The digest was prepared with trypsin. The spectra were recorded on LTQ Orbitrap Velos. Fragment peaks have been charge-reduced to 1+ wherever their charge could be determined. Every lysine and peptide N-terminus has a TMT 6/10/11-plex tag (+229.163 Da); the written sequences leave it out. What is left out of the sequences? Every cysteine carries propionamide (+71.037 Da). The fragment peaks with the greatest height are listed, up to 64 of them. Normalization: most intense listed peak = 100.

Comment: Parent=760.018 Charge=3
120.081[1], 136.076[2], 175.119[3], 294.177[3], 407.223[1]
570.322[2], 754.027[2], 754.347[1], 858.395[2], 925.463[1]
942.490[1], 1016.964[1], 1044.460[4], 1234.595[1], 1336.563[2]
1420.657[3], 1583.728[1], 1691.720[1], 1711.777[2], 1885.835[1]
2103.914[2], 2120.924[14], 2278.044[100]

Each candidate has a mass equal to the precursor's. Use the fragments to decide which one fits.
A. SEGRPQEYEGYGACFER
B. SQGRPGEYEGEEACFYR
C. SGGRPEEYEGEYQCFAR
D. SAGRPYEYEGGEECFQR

SGGRPEEYEGEYQCFAR, candidate C. Matching the b and y ions to the spectrum gives 2 for A, 2 for B, 15 for C and 2 for D.

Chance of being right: 99%
Fragment assignments: {"precursor": 2278.044, "y8": 1044.460, "b4++": 294.177, "y1": 175.119, "b11": 1420.657, "imm. Y": 136.076, "b4-NH3": 570.322, "b16": 2103.914, "b13": 1711.777, "y6": 858.395, "y10": 1336.563, "precursor-H2O+++": 754.027, "b12": 1583.728, "precursor-NH3+++": 754.347, "imm. F": 120.081, "b7-NH3": 925.463, "b9": 1234.595, "b15++": 1016.964, "b14": 1885.835, "y13": 1691.720, "b7": 942.490, "b6++": 407.223}